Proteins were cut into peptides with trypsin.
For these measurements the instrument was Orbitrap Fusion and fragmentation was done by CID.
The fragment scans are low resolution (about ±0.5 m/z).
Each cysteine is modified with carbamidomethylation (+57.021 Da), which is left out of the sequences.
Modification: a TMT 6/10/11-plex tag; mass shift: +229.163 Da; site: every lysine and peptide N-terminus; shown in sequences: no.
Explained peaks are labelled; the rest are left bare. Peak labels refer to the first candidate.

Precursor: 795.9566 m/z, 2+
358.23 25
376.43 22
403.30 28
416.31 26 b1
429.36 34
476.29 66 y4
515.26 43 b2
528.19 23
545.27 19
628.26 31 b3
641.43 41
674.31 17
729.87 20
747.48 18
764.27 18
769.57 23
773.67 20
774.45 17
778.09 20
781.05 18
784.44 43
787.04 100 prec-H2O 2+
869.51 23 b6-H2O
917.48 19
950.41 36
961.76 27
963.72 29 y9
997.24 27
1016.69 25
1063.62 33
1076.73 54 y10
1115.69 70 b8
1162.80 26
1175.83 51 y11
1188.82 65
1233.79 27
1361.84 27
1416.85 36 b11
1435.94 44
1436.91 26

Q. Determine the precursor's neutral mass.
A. 1589.899 Da [(m/z − 1.00728) × 2].

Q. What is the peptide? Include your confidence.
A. WVITASLDSTLR (0.99)

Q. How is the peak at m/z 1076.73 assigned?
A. That's y10 at m/z 1076.73, in other words the last 10 residues (ITASLDSTLR), charge 1+.

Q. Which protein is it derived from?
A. U3 small nucleolar RNA-associated protein 21 (PAPYR_10225, A0ABQ8U6E8), residues 1244 to 1255.

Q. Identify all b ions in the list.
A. b1, b2, b3, b8 and b11.

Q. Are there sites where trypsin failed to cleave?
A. No, none.